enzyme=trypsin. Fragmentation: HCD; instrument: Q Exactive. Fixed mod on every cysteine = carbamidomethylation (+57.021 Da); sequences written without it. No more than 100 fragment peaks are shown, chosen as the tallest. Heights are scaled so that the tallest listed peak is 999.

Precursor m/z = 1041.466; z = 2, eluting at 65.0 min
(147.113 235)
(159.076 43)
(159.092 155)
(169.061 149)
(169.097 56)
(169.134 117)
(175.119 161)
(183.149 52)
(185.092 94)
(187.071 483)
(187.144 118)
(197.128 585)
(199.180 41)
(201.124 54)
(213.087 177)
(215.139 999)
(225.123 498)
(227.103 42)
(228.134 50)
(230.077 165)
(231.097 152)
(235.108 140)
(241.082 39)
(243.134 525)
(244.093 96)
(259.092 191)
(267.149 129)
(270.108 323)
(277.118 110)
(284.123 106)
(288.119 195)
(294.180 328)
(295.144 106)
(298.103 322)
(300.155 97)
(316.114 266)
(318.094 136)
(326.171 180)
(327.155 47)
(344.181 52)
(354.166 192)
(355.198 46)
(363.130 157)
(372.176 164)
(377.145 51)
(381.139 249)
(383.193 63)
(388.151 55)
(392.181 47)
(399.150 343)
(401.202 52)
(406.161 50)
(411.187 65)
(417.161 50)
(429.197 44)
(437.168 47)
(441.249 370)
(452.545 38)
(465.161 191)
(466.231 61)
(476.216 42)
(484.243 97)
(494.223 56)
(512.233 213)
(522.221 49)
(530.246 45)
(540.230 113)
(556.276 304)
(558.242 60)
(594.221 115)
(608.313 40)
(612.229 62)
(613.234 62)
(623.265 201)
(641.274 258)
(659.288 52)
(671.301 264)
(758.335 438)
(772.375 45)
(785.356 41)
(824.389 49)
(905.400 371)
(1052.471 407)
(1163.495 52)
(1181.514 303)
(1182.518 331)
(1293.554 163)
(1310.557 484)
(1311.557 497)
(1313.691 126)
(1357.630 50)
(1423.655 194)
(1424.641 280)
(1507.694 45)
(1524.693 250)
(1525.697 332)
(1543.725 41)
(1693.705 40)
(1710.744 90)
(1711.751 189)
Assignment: ELEGETIEEFFSDDFFK
Probability correct: 99%
Molecular formula: C96H132N18O34 | Monoisotopic mass: 2080.9153 Da | Explained intensity: 68% | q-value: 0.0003 | Residues the ladder does not order: E1-L2
Annotated peaks: 147.113 y1 +K, 294.180 y2 +F, 441.249 y3 +F, 556.276 y4 +D, 671.301 y5 +D, 758.335 y6 +S, 905.400 y7 +F, 1052.471 y8 +F, 1181.514 y9 +E, 1310.557 y10 +E, 1524.693 y12 +TI, 1710.744 y14 +GE, 243.134 b2 +EL, 372.176 b3 +E, 429.197 b4 +G, 558.242 b5 +E, 659.288 b6 +T, 772.375 b7 +I, 1163.495 y9-H2O, 225.123 b2-H2O, 354.166 b3-H2O, 411.187 b4-H2O, 540.230 b5-H2O, 641.274 b6-H2O, 215.139 a2, 344.181 a3, 401.202 a4, 530.246 a5, 159.076 int EG-CO, 169.061 int EG-H2O, 187.071 int EG, 213.087 int ET-H2O, 231.097 int ET, 235.108 int FS, 241.082 int EE-H2O, 259.092 int EE, 267.149 int FF-CO, 270.108 int GET-H2O, 277.118 int EF, 288.119 int GET, 295.144 int FF, 298.103 int EGE-H2O, 300.155 int LEG, 316.114 int EGE, 318.094 int SDD, 388.151 int EEF-H2O, 406.161 int EEF, 417.161 int EGET, 465.161 int FSDD, 1182.518 y9 isotope, 1311.557 y10 isotope, 1525.697 y12 isotope